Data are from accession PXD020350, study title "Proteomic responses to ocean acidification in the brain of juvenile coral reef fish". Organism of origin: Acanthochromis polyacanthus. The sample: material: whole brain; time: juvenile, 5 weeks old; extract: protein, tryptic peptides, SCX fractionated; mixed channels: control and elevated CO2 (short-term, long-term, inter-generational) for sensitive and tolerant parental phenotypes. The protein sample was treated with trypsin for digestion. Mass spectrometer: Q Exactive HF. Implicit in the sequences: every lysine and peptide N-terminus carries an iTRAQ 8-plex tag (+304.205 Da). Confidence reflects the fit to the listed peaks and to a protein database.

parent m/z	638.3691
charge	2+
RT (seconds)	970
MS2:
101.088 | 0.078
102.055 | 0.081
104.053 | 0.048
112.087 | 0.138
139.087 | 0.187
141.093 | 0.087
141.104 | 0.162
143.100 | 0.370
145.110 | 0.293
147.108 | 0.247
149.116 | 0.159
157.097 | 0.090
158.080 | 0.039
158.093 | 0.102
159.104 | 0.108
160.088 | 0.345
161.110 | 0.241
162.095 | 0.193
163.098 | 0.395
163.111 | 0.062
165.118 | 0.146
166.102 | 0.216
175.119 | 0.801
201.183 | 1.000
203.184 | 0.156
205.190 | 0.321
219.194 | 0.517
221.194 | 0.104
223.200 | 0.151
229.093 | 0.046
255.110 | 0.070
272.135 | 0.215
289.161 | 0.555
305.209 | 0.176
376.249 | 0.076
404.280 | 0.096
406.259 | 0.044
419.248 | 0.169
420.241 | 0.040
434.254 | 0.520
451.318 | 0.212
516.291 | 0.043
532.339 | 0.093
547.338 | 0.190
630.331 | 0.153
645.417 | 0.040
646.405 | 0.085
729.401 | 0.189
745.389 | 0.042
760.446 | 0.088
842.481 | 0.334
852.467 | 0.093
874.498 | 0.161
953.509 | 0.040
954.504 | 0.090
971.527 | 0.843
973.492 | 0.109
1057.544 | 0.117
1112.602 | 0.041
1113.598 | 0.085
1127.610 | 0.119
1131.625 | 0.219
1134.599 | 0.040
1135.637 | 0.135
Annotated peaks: 175.119 [y1], 289.161 [y2], 516.291 [y4], 630.331 [y5], 729.401 [y6], 842.481 [y7], 434.254 [b1], 547.338 [b2], 646.405 [b3], 760.446 [b4], 874.498 [b5], 158.093 [y1-NH3], 272.135 [y2-NH3], 406.259 [a1], 102.055 [E immonium], 112.087 [R-NH3 immonium]
Ranking: {"EIVNNINR": "99%"}
Mods: only the fixed ones
Precursor mass error: -1.0 ppm
Share of listed intensity explained: 30%
Bond coverage: 7 of 7
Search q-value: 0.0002
Protein's organism: Acanthochromis polyacanthus
Measured neutral mass: 1274.724 Da
Residues whose order the peaks leave open: none